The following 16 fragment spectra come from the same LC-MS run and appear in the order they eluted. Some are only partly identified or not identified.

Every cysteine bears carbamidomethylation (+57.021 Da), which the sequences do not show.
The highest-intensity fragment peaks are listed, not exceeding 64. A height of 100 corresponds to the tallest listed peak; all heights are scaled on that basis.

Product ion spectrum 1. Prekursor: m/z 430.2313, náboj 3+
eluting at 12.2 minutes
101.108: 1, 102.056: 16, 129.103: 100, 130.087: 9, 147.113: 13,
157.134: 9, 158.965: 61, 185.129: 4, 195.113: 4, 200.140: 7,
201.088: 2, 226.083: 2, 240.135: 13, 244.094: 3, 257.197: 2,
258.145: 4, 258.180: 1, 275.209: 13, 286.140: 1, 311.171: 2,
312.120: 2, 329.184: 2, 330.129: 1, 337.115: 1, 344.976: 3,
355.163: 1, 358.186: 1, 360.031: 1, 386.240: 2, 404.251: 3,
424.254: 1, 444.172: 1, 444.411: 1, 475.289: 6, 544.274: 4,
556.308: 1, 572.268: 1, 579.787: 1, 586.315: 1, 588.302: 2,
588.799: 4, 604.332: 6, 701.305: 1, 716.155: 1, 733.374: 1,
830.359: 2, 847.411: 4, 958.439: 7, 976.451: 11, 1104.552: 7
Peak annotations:
mz,ion
129.103,y_1-H2O
102.056,immonium E
275.209,y_2
147.113,y_1
976.451,y_8
157.134,a_2
130.087,y_1-NH3
958.439,y_8-H2O
1104.552,y_9
475.289,y_4
604.332,y_5
544.274,y_9-NH3²⁺
847.411,y_7
185.129,b_2
404.251,y_3
311.171,int. AKE-H2O
588.302,y_10²⁺
329.184,int. AKE
386.240,y_3-H2O
312.120,int. EEA-H2O
257.197,y_2-H2O
733.374,y_6
330.129,int. EEA
101.108,immonium K
556.308,b_5
579.787,y_10-NH3²⁺
258.180,y_2-NH3
444.172,int. NEEA
358.186,y_6-H2O²⁺
586.315,y_5-H2O
424.254,b_4-H2O
Peptide call: LAKENEEAEKK [almost certain]
Explained intensity: 67% | Measured neutral mass: 1287.672 Da

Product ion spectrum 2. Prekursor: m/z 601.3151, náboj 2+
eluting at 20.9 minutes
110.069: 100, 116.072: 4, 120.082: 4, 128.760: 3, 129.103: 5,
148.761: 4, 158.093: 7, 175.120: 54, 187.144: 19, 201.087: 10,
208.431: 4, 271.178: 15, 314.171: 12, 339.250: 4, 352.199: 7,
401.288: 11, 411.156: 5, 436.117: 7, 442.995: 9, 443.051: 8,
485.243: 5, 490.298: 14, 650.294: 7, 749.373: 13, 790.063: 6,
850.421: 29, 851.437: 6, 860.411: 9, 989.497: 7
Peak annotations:
mz,ion
110.069,immonium H
175.120,y_1
850.421,y_8
187.144,a_2
271.178,y_2-NH3
490.298,y_4
749.373,y_7
158.093,y_1-NH3
352.199,b_3
485.243,y_9-H2O²⁺
Peptide call: TLHTGSDTTLR [highly likely]
Explained intensity: 68% | Measured neutral mass: 1200.616 Da

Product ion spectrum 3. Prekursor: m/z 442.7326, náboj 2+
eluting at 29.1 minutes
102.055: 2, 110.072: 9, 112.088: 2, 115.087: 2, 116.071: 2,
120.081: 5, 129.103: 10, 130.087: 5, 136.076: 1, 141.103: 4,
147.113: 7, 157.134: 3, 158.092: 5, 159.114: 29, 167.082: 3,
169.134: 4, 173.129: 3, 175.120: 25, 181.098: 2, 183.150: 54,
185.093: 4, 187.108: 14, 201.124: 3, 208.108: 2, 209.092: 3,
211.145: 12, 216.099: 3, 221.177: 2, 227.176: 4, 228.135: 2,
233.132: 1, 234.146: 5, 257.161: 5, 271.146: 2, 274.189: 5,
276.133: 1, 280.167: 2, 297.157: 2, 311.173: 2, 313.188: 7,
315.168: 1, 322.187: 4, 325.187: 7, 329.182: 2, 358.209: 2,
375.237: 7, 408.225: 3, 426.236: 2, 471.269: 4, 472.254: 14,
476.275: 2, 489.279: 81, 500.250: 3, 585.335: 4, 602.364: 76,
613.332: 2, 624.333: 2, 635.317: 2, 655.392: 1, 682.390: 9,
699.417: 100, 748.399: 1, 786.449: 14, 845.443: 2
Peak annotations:
mz,ion
472.254,b_4-CH4SO
129.103,y_1-H2O
147.113,y_1
120.081,immonium F
130.087,y_1-NH3
624.333,y_5
233.132,a_2
Peptide call: M[Oxidation]LFQTTK [highly likely]
Explained intensity: 7% | Measured neutral mass: 883.451 Da
Probably mixed in: VSPLNTVR, charge 2, m/z 443.26; its peaks: y_1 175.120, b_2 187.108, y_2 274.189, y_3 375.237, y_4 489.279, y_5 602.364, y_6 699.417, y_7 786.449

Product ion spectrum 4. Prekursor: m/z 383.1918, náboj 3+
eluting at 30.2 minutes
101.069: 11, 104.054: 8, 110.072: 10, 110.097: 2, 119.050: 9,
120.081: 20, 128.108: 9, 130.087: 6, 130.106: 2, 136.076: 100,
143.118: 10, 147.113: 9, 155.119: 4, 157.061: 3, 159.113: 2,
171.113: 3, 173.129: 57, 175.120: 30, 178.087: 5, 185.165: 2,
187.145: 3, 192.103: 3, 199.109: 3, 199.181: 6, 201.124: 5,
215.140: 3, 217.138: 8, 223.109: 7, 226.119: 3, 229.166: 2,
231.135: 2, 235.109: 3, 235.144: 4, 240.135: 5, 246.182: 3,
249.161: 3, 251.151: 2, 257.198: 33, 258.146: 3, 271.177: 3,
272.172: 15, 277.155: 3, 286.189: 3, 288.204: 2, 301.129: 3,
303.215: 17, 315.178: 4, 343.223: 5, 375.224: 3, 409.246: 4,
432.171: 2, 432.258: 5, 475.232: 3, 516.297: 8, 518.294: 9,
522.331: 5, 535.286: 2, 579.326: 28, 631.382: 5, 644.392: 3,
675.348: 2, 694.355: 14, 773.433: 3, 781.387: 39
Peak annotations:
mz,ion
136.076,immonium Y
110.072,immonium H
147.113,y_1
104.054,immonium M
130.087,y_1-NH3
375.224,y_3
432.171,int. MYH
675.348,y_5
Peptide call: NNIMYHIDK [highly likely]
Explained intensity: 23% | Measured neutral mass: 1146.554 Da
Probably mixed in: TVYSDFEKR, charge 3, m/z 382.19; its peaks: y_1 175.120, b_2 201.124, y_2 303.215, y_3 432.258, y_4 579.326, y_5 694.355, y_6 781.387

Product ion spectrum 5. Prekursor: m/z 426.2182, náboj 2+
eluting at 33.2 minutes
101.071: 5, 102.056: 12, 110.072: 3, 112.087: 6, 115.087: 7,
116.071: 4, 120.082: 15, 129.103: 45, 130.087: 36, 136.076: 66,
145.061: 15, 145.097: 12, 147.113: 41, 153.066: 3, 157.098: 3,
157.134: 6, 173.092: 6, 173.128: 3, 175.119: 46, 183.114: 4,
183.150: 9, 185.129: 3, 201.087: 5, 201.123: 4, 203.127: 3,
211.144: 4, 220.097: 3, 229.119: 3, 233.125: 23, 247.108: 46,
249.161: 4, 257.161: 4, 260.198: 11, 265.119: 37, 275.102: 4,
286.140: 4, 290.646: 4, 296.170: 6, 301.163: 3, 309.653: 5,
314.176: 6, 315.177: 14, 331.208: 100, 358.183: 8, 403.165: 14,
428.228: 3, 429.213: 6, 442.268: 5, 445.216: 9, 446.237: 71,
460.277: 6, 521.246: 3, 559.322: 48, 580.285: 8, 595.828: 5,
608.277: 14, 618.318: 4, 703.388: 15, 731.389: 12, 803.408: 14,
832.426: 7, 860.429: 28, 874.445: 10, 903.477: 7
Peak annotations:
mz,ion
331.208,y_3
446.237,y_4
136.076,immonium Y
559.322,y_5
175.119,y_1
129.103,int. GV-CO
265.119,a_2
102.056,a_1
429.213,y_4-NH3
112.087,immonium R-NH3
257.161,y_2-NH3
275.102,b_2-H2O
201.123,int. LD-CO
286.140,int. LDG
229.119,int. LD
157.098,int. GV
428.228,y_4-H2O
Peptide call: EYLDGVR [almost certain]
Explained intensity: 49% | Measured neutral mass: 850.422 Da

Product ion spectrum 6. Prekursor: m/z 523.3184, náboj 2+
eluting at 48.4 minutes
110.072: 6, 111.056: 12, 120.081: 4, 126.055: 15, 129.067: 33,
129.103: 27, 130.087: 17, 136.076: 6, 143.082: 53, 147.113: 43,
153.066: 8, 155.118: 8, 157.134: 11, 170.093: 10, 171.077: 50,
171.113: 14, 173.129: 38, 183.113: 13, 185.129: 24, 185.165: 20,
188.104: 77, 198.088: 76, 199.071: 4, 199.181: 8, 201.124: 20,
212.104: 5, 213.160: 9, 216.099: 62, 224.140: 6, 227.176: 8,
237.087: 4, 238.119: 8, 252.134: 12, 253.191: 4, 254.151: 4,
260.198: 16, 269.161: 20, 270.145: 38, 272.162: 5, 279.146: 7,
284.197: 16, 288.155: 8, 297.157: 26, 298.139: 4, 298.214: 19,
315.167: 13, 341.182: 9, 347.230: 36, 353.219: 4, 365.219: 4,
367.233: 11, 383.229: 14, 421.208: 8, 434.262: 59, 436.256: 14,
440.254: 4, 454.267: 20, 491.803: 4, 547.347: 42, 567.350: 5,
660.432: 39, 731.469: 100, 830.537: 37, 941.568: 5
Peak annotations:
mz,ion
731.469,y_7
188.104,a_2
198.088,b_2-H2O
216.099,b_2
434.262,y_4
147.113,y_1
547.347,y_5
660.432,y_6
270.145,int. LSS-H2O
173.129,int. TV-CO
830.537,y_8
347.230,y_3
129.103,y_1-H2O
297.157,b_3-H2O
185.129,int. AL
201.124,int. TV
298.214,int. ALL
130.087,y_1-NH3
284.197,int. VAL
260.198,y_2
171.113,int. VA
183.113,int. TV-H2O
315.167,b_3
157.134,int. AL-CO
288.155,int. LSS
227.176,int. LL
199.181,int. LL-CO
272.162,int. TVA
298.139,b_3-NH3
199.071,b_2-NH3
254.151,int. TVA-H2O
Peptide call: NTVALLSSIK [almost certain]
Explained intensity: 69% | Measured neutral mass: 1044.622 Da

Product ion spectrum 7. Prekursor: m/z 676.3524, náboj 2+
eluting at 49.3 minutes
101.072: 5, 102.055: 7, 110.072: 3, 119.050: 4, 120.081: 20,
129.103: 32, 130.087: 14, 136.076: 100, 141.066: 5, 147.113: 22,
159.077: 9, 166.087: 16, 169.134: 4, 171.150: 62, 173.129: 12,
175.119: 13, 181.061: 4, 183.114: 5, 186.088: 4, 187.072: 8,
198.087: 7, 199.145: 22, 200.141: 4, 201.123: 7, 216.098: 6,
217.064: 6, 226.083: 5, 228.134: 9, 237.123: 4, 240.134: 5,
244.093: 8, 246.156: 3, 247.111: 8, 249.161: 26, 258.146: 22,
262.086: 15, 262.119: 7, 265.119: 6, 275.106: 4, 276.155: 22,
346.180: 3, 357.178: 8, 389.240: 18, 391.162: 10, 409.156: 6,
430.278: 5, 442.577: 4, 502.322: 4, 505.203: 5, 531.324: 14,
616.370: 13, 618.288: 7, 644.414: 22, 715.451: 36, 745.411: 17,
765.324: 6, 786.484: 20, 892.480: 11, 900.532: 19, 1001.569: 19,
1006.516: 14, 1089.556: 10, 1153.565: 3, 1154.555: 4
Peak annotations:
mz,ion
171.150,a_2
129.103,y_1-H2O
276.155,y_2
199.145,b_2
147.113,y_1
258.146,y_2-H2O
120.081,immonium F
389.240,y_3
745.411,y_6
130.087,y_1-NH3
1006.516,y_8
616.370,y_5
892.480,y_7
1089.556,y_9-CH4SO
391.162,int. NFE
357.178,int. ENI
102.055,immonium E
409.156,int. M[Oxidation]NF
505.203,int. NFEN
502.322,y_4
1153.565,y_9
346.180,b_3
Peptide call: VVM[Oxidation]NFENIIEK [almost certain]
Explained intensity: 42% | Measured neutral mass: 1350.690 Da

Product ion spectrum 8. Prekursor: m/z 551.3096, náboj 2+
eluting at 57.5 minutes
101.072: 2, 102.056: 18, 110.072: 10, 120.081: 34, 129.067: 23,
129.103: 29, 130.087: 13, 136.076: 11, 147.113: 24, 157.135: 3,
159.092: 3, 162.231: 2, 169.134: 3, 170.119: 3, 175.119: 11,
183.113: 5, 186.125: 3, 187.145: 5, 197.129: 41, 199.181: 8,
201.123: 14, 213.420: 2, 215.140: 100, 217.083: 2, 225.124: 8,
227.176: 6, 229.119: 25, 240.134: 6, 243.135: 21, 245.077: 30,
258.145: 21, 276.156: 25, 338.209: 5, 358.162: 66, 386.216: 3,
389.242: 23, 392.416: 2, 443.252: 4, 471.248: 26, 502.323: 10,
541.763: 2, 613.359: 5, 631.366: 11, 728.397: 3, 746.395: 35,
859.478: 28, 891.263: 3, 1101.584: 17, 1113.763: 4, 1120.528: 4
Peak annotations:
mz,ion
215.140,a_2
358.162,int. LDE
746.395,y_6
245.077,int. DE
129.103,y_1-H2O
859.478,y_7
471.248,b_4
276.156,y_2
229.119,int. LD
147.113,y_1
389.242,y_3
258.145,y_2-H2O
243.135,b_2
102.056,a_1
201.123,int. LD-CO
130.087,y_1-NH3
631.366,y_5
502.323,y_4
199.181,int. IL-CO
225.124,b_2-H2O
227.176,int. IL
338.209,b_3-H2O
613.359,y_5-H2O
443.252,a_4
217.083,int. DE-CO
Peptide call: EILDELIEK [almost certain]
Explained intensity: 73% | Measured neutral mass: 1100.605 Da

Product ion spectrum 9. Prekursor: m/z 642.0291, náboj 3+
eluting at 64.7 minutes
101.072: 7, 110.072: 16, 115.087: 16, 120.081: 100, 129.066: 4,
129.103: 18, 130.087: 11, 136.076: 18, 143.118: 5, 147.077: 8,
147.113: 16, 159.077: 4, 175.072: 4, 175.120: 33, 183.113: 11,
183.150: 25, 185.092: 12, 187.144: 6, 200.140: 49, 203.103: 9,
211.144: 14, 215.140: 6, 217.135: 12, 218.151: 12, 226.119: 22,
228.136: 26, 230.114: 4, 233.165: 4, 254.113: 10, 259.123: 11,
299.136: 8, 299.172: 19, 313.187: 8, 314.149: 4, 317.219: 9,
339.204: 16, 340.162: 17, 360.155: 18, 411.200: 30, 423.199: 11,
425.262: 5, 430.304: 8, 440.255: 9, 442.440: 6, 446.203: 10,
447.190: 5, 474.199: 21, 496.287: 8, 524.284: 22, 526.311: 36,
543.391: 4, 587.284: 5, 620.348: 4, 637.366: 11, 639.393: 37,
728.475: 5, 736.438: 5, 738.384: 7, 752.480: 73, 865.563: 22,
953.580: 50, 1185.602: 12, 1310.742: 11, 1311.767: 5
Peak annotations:
mz,ion
120.081,immonium F
752.480,y_6
639.393,y_5
526.311,y_4
175.120,y_1
865.563,y_7
110.072,immonium H
339.204,int. PLQ
254.113,b_3-H2O
446.203,int. PSNF
147.077,a_2
299.136,int. PSN
101.072,immonium Q
425.262,y_3
175.072,b_2
Peptide call: SSPLQTPSNFILLTIHR [almost certain]
Explained intensity: 38% | Measured neutral mass: 1923.065 Da

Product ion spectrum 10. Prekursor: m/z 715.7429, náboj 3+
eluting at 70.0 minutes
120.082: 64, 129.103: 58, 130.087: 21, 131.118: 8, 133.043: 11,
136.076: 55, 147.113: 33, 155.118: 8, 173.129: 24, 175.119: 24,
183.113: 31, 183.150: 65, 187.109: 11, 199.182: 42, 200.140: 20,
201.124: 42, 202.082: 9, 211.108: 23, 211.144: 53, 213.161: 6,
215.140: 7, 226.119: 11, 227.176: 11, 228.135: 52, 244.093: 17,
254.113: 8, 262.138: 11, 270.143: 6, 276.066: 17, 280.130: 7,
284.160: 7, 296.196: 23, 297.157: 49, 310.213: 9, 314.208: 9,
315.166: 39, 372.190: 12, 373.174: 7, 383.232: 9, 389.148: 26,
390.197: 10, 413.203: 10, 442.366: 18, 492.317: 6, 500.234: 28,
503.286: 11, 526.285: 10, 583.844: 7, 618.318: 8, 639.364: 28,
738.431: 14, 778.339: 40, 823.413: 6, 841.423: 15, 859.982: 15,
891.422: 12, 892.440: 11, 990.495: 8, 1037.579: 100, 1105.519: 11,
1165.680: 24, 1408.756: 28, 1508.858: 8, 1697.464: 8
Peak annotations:
mz,ion
1037.579,y_9
120.082,immonium F
228.135,b_2
297.157,b_3-H2O
315.166,b_3
639.364,y_5
1408.756,y_12
175.119,y_1
211.108,b_2-NH3
200.140,a_2
738.431,y_6
372.190,int. NEK
310.213,int. PIV
Peptide call: LNSLPIVNEKGELVAFVFR [highly likely]
Explained intensity: 33% | Measured neutral mass: 2144.207 Da
Probably mixed in: LLSITEPSSIDVLCDIQDK, charge 3, m/z 716.04; its peaks: y_1 147.113, b_2 227.176, y_2 262.138, b_3 314.208, y_3 390.197, y_4 503.286, y_6 778.339, y_7 891.422, y_8 990.495, y_9 1105.519

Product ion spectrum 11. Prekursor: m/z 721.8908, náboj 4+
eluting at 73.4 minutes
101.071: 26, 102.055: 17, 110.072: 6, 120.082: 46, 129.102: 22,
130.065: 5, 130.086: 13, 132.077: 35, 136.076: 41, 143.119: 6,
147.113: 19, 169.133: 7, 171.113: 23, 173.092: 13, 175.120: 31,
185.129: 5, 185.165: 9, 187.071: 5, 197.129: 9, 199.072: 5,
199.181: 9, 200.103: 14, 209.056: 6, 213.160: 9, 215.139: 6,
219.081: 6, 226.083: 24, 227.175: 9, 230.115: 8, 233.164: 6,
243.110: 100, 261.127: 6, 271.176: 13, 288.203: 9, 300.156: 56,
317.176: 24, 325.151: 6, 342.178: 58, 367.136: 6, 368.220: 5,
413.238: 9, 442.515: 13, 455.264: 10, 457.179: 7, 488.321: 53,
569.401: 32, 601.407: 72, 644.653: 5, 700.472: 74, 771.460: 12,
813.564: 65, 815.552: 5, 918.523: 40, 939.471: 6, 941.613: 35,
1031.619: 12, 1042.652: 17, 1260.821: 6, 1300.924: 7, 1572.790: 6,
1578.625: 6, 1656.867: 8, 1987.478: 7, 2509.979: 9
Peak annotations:
mz,ion
243.110,b_2
700.472,y_6
601.407,y_5
813.564,y_7
342.178,b_3
488.321,y_4
941.613,y_8
175.120,y_1
101.071,immonium Q
226.083,b_2-NH3
1042.652,y_9
200.103,int. AQ
173.092,int. TA
271.176,y_2-NH3
455.264,b_4
213.160,int. VL
288.203,y_2
199.181,int. LL-CO
185.165,int. VL-CO
227.175,int. LL
230.115,int. TQ
261.127,int. M[Oxidation]L
219.081,int. AM[Oxidation]
325.151,b_3-NH3
185.129,int. LA
Peptide call: NQVLAQSGTAM[Oxidation]LAQANNNTQLVLSLLR [highly likely]
Explained intensity: 55% | Measured neutral mass: 2883.534 Da
Probably mixed in: LGELLFSDPVLLK, charge 2, m/z 722.43; its peaks: y_1 147.113, b_2 171.113, b_3 300.156, b_4 413.238, y_5 569.401, y_7 771.460, y_9 1031.619

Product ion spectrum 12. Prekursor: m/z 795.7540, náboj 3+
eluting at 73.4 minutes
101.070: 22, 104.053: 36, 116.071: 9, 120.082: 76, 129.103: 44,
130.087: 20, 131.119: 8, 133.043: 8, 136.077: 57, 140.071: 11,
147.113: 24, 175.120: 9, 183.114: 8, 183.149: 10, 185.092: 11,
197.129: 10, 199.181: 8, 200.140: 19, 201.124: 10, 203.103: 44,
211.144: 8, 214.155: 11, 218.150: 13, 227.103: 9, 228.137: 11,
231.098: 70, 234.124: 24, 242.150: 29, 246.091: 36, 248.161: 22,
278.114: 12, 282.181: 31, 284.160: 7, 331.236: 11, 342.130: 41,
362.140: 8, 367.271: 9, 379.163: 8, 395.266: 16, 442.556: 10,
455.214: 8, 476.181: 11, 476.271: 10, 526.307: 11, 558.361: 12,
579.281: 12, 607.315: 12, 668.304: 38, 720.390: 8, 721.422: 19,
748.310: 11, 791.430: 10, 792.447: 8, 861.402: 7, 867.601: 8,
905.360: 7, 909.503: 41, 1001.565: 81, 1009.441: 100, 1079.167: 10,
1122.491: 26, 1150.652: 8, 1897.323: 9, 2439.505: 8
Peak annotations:
mz,ion
1009.441,b_8
120.082,immonium F
136.077,immonium Y
129.103,y_1-H2O
909.503,y_8
342.130,int. PED
668.304,b_5
234.124,a_2
147.113,y_1
101.070,immonium Q
130.087,y_1-NH3
721.422,y_6
200.140,y_2-H2O
218.150,y_2
558.361,y_5
331.236,y_3
201.124,y_2-NH3
455.214,int. PEDI
1150.652,y_10
379.163,int. TYN
Peptide call: NFKDYPEDILQISTYNLLAK [almost certain]
Explained intensity: 45% | Measured neutral mass: 2384.240 Da
Probably mixed in: TEMNLPIAIMLDTK, charge 2, m/z 795.42; its peaks: b_2 231.098, y_2 248.161, b_3 362.140, b_4 476.181, y_4 476.271, y_5 607.315, y_7 791.430, y_9 1001.565

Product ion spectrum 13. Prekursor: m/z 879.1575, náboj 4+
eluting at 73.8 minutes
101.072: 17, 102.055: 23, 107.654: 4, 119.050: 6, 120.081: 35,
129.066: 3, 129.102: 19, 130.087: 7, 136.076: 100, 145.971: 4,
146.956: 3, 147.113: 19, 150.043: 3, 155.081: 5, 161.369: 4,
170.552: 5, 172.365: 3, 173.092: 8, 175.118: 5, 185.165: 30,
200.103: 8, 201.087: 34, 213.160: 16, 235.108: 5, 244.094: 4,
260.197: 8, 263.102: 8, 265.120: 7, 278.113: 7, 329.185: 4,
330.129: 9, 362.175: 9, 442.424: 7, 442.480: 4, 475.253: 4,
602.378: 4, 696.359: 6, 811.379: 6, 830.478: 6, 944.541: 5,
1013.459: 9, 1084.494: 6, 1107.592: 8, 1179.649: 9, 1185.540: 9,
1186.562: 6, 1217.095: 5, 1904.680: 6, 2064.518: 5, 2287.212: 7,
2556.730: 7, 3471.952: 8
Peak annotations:
mz,ion
136.076,immonium Y
201.087,b_2
102.055,immonium E
129.102,y_1-H2O
147.113,y_1
101.072,immonium Q
330.129,b_3
173.092,a_2
260.197,y_2
130.087,y_1-NH3
278.113,int. YGG
944.541,y_8
Peptide call: AEEAENSAQYEQSYGGYTSAAQAYNDLTQIIK [about even]
Measured neutral mass: 3512.601 Da
Probably mixed in: LVFDVTAAMDAYDLSK, charge 2, m/z 879.94; its peaks: b_2 213.160, b_4 475.253, y_6 696.359, y_7 811.379, y_9 1013.459, y_10 1084.494, y_11 1185.540

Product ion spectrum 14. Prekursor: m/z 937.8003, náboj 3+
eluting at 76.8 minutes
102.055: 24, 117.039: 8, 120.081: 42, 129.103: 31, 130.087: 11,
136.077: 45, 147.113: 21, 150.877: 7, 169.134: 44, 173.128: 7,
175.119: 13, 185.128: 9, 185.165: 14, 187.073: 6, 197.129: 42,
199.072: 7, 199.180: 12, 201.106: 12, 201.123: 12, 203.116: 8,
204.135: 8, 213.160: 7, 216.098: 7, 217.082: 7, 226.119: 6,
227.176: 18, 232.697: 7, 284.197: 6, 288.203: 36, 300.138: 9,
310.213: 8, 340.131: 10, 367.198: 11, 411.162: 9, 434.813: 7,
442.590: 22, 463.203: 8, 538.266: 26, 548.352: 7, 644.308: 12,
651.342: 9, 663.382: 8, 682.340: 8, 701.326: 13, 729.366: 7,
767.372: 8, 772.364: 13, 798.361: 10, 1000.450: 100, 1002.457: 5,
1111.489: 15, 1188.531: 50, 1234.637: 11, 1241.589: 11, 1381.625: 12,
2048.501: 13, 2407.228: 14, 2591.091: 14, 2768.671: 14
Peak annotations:
mz,ion
1000.450,y_9
1188.531,b_11
136.077,immonium Y
129.103,y_1-H2O
538.266,y_5
102.055,immonium E
147.113,y_1
227.176,b_2
1111.489,y_10-NH3
701.326,y_6
772.364,y_7
199.180,a_2
1241.589,y_11
130.087,y_1-NH3
367.198,y_3
300.138,int. PMA
204.135,y_2
463.203,int. PMAY
284.197,int. VAL
1002.457,b_9
Peptide call: LLSLEDDSEGEVALVIQPMAYGNYGK [highly likely]
Explained intensity: 47% | Measured neutral mass: 2810.379 Da

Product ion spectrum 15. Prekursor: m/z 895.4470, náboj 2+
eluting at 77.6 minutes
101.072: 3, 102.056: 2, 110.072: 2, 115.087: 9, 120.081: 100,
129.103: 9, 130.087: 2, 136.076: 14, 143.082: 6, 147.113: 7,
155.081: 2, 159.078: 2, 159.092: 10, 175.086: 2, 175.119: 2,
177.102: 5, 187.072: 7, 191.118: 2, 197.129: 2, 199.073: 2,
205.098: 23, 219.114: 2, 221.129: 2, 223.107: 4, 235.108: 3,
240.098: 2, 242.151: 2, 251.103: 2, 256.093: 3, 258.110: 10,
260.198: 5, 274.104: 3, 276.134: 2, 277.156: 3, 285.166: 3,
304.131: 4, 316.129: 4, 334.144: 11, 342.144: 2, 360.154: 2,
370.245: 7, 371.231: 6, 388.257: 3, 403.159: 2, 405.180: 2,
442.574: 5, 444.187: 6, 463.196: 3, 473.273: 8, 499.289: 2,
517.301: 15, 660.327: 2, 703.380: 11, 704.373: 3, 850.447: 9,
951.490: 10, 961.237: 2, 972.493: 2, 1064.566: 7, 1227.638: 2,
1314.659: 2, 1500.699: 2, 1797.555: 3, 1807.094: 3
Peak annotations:
mz,ion
120.081,immonium F
205.098,int. FG
517.301,y_4
136.076,immonium Y
703.380,y_5
159.092,immonium W
951.490,y_7
258.110,int. EQ
129.103,y_1-H2O
115.087,a_2
850.447,y_6
1064.566,y_8
187.072,int. GE
147.113,y_1
370.245,y_3-H2O
143.082,b_2
444.187,int. WEQ
371.231,y_3-NH3
177.102,int. FG-CO
260.198,y_2
223.107,int. SY-CO
316.129,int. WE
388.257,y_3
274.104,int. GES
463.196,int. FWE
277.156,int. YL
256.093,int. GES-H2O
101.072,immonium Q
102.056,immonium E
1314.659,y_10
276.134,int. AFG
1227.638,y_9
242.151,int. QL
159.078,int. GE-CO
191.118,int. AF-CO
240.098,int. EQ-H2O
251.103,int. SY
130.087,y_1-NH3
405.180,int. AFGE
219.114,int. AF
499.289,y_4-H2O
Peptide call: AAFGESYLTFWEQLK [almost certain]
Explained intensity: 82% | Measured neutral mass: 1788.879 Da

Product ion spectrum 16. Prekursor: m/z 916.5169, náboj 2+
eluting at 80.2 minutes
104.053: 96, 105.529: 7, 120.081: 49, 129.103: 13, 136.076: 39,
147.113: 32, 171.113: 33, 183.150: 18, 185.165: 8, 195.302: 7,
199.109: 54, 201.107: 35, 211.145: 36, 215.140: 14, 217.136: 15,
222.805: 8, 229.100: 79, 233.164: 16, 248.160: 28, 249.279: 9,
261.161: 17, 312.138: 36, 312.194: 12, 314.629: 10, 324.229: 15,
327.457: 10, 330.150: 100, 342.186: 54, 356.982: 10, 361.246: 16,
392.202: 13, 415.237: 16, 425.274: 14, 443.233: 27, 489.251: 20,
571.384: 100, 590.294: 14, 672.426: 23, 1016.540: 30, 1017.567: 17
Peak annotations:
mz,ion
330.150,b_3
571.384,y_5
104.053,immonium M
229.100,int. PM
342.186,int. PMI
199.109,b_2
120.081,immonium F
312.138,b_3-H2O
211.145,int. PL
201.107,int. PM-CO
171.113,a_2
147.113,y_1
248.160,y_2
443.233,b_4
672.426,y_6
489.251,int. PMIF
183.150,int. PL-CO
261.161,int. IF
233.164,int. IF-CO
361.246,y_3
415.237,a_4
324.229,int. PLL
215.140,int. LT
425.274,int. TPLL
129.103,y_1-H2O
392.202,int. MIF
312.194,int. TPL
Peptide call: TPMIFLLSAADTPLLTK [almost certain]
Explained intensity: 84% | Measured neutral mass: 1831.019 Da

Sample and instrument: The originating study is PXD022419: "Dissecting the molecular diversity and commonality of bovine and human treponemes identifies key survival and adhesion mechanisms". Sample details: material: cell pellet. The proteins were cleaved with trypsin. The instrument was Q Exactive.